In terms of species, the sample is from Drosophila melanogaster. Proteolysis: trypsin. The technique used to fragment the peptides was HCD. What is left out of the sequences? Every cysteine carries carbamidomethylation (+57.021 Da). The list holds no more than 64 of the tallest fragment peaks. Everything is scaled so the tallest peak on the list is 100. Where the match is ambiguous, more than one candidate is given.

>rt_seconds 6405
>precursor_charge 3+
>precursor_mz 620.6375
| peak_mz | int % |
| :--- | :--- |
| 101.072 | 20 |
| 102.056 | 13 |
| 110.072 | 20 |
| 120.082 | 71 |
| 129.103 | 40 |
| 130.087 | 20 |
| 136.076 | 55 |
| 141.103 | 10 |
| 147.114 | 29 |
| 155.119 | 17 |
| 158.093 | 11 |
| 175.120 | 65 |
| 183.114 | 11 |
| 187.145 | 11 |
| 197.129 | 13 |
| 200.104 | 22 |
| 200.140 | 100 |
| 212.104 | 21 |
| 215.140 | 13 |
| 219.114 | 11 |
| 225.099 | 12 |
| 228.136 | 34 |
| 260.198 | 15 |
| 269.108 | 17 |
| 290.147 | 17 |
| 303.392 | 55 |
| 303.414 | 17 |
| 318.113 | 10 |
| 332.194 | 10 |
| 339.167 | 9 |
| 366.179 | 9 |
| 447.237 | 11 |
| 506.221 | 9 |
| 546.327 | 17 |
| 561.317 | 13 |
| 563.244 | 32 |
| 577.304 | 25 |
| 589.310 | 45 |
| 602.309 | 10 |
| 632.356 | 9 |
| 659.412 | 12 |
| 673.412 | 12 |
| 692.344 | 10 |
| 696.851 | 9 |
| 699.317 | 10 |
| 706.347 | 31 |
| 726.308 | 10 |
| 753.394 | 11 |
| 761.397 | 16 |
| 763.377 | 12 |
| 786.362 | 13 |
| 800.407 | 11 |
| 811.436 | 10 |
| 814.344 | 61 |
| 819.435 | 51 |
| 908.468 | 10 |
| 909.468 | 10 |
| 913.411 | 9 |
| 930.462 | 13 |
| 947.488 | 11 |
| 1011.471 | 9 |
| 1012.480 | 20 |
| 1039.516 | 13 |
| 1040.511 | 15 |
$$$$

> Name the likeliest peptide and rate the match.
MHSTLEDVQLEGMEIK 99%

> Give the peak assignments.
imm. Q 101.072, imm. E 102.056, imm. H 110.072, y1-H2O 129.103, y1-NH3 130.087, y1 147.114, y2 260.198, b2 269.108, internal EGM 318.113, y5 577.304, b6 699.317, y6 706.347, b7 814.344, y7 819.435, b8 913.411, y8-NH3 930.462, y8 947.488

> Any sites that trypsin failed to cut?
None present.

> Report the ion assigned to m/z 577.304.
What appears at m/z 577.304 is y5, namely the last 5 residues (GMEIK), charge 1+.

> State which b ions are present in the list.
b2, b6, b7 and b8.

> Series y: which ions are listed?
y1, y2, y5, y6, y7 and y8.